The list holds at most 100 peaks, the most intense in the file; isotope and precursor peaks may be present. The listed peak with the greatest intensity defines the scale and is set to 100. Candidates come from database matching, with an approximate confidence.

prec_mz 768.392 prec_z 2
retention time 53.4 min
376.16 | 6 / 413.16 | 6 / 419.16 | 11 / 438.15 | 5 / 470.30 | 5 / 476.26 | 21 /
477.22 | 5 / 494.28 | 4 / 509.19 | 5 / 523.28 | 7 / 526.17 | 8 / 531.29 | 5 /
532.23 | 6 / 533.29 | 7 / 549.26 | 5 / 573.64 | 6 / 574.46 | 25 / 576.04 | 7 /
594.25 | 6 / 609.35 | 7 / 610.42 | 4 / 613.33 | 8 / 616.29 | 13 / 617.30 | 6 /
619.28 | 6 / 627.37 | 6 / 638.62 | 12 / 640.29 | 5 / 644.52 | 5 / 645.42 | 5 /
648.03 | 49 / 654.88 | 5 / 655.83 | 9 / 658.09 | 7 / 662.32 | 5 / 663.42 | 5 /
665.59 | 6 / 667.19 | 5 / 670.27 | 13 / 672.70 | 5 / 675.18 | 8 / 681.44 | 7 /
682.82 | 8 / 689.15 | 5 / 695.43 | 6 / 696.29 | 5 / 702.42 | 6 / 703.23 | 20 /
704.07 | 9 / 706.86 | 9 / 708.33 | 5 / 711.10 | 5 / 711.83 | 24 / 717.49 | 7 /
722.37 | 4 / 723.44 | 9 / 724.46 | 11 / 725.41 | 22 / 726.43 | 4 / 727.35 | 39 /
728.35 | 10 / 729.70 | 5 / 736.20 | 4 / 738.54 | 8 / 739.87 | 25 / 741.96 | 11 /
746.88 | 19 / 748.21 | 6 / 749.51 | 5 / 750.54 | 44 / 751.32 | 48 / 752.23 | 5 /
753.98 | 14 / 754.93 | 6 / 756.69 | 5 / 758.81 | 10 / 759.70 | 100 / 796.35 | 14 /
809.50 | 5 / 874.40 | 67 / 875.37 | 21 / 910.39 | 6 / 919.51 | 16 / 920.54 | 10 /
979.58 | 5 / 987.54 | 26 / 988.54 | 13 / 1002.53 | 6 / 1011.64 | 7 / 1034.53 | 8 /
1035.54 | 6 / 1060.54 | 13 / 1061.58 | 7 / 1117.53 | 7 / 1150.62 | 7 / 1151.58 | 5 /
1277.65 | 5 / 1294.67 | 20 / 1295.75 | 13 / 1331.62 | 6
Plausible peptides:
  LQGSYIFGGHGPFR - 0.99
PTMs: none
Chemical formula: C72H102N20O18
Theoretical neutral mass: 1534.7681 Da
Explained intensity: 44%
Bond coverage: 10 of 13
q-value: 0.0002
Observed mass: 1534.769 Da
Assigned peaks:
y3: 419.16
y4: 476.26
y5: 613.33
y6: 670.27
y7: 727.35
y8: 874.40
y9: 987.54
y9^2: 494.28
y10: 1150.62
y12: 1294.67
y12^2: 648.03
y13^2: 711.83
b5: 549.26
b6: 662.32
b7: 809.50
b10: 1060.54
b11: 1117.53
y12-NH3: 1277.65
b5-H2O: 531.29
b5-NH3: 532.23
parent-H2O^2: 759.70
y4+i: 477.22
y7+i: 728.35
y8+i: 875.37
y9+i: 988.54
b10+i: 1061.58
y10+i: 1151.58
y12+i: 1295.75

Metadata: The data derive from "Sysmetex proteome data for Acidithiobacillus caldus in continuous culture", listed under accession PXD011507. organism=Acidithiobacillus caldus. Sample conditions: strain: DSM 8584; genome: GCF_000175575.2; setting: axenic continuous culture, 38 °C; medium: Mackintosh basal salt medium with 5 mM potassium tetrathionate, pH 2.0. The digestion used trypsin. Fragmentation was carried out by CID, with LTQ Orbitrap Elite as the instrument. Low-resolution MS/MS; allow 0.5 m/z on fragment masses.